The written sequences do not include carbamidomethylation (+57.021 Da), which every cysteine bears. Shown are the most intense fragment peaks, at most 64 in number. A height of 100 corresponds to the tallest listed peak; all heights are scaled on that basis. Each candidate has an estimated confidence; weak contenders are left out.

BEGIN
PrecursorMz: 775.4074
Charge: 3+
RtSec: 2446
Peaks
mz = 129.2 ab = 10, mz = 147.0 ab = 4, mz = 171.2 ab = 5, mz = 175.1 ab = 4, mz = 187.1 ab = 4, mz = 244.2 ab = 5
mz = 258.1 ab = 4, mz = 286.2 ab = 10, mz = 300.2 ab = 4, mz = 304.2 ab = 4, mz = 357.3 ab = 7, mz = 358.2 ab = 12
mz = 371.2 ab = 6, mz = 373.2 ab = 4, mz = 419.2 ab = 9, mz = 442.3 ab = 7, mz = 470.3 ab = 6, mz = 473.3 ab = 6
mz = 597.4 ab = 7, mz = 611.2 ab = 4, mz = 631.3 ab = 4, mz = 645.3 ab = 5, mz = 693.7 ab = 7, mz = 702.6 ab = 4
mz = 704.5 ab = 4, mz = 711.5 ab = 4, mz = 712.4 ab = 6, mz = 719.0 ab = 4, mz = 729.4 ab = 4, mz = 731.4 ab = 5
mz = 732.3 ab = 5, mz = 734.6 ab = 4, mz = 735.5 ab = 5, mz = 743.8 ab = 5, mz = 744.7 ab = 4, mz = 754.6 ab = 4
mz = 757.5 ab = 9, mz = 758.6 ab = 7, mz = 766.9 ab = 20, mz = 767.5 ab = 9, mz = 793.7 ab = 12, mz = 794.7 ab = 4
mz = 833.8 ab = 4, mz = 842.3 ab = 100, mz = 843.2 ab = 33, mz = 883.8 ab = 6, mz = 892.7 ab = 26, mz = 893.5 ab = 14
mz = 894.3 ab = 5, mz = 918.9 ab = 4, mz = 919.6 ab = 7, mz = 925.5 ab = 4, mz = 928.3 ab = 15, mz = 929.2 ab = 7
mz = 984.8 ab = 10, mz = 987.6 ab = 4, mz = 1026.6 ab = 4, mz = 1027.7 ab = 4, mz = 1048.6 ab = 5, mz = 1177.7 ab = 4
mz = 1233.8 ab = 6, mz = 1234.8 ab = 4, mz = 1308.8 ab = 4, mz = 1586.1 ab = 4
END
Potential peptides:
#1 VADALATPPSGEEVKEENKLAR, 0.99
Mods: none
Calculated monoisotopic mass: 2323.2020 Da
Error: -0.7 ppm
Intensity explained: 42%
Cleavages seen: 11 of 21
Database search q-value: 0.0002
Source protein: Signal peptidase complex catalytic subunit SEC11 (TGME49_280740, A0A125YQA1)
Protein positions: 8-29
Organism: Toxoplasma gondii
Peaks accounted for: 171.2 [b2] | 175.1 [y1] | 244.2 [y4++] | 258.1 [a3] | 286.2 [b3] | 357.3 [b4] | 419.2 [b9++] | 442.3 [a5] | 712.4 [y6-H2O] | 793.7 [y14++] | 842.3 [y15++] | 892.7 [y16++] | 928.3 [y17++] | 984.8 [y18++] | 987.6 [y8]

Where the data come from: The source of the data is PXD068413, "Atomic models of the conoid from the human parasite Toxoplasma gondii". Sampled organism(s): Toxoplasma gondii. Digestion enzyme: trypsin. Instrument for these spectra: Orbitrap Eclipse. The fragment scans are low resolution (about ±0.5 m/z).